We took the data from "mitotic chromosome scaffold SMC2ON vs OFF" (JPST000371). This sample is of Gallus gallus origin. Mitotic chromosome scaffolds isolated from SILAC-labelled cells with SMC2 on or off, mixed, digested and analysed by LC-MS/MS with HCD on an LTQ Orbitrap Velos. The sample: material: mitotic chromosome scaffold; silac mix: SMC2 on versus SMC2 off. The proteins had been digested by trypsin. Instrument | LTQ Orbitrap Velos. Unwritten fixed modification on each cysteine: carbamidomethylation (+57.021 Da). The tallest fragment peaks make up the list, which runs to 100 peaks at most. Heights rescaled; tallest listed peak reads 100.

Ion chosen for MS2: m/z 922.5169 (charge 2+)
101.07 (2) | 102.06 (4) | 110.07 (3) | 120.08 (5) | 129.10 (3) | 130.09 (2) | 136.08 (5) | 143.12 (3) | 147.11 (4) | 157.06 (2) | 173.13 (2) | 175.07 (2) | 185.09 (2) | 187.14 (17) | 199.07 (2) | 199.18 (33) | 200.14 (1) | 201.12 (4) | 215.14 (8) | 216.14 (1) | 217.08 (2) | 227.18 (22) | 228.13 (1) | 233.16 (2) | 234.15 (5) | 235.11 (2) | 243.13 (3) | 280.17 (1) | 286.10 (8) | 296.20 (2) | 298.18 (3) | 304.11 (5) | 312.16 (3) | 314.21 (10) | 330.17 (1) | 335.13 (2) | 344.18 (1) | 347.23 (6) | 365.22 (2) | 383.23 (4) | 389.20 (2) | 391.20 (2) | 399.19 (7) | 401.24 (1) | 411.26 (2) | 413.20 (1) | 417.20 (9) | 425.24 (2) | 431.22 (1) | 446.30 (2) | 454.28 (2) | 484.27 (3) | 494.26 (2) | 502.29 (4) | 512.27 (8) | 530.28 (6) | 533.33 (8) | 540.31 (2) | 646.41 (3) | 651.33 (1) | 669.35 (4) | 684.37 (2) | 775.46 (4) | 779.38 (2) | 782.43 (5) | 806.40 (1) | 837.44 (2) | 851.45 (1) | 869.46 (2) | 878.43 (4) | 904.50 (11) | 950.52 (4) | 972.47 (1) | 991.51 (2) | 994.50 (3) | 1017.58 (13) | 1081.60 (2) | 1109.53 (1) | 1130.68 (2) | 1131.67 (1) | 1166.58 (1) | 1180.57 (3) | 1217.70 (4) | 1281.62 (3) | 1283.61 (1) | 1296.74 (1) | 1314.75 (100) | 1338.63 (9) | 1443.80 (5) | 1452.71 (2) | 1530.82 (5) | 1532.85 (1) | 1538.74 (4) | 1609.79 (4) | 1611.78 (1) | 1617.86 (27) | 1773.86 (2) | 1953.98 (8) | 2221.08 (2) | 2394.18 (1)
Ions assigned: 102.06 -> imm. E; 129.10 -> y1-H2O; 130.09 -> y1-NH3; 147.11 -> y1; 157.06 -> internal-SS-H2O; 173.13 -> internal-IS-CO; 175.07 -> internal-SS; 185.09 -> internal-PS; 199.07 -> internal-SE-H2O; 199.18 -> a2; 201.12 -> internal-IS; 215.14 -> internal-LE-CO; 217.08 -> internal-SE; 227.18 -> b2; 234.15 -> y2; 243.13 -> internal-LE; 280.17 -> internal-PSL-H2O; 286.10 -> internal-SSE-H2O; 296.20 -> b3-H2O; 298.18 -> internal-PSL; 304.11 -> internal-SSE; 312.16 -> internal-EIS-H2O; 314.21 -> b3; 330.17 -> internal-EIS; 347.23 -> y3; 383.23 -> b4-H2O; 401.24 -> b4; 411.26 -> internal-PSLL; 417.20 -> internal-ISSE; 446.30 -> y4; 502.29 -> a5; 512.27 -> b5-H2O; 530.28 -> b5; 533.33 -> y5; 540.31 -> internal-PSLLE; 646.41 -> y6; 669.35 -> internal-PSLLEE; 775.46 -> y7; 904.50 -> y8; 1017.58 -> y9; 1217.70 -> y11; 1296.74 -> y12-H2O; 1314.75 -> y12; 1443.80 -> y13; 1530.82 -> y14; 1617.86 -> y15
Proposed peptide: IISSEPSLLEEISVLSK (99%)
PTMs: none
Elemental formula: C82H142N18O29
Precursor mass error: +0.1 ppm
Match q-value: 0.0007
Precursor neutral mass: 1843.019 Da
Residues the ladder does not order: S7-L8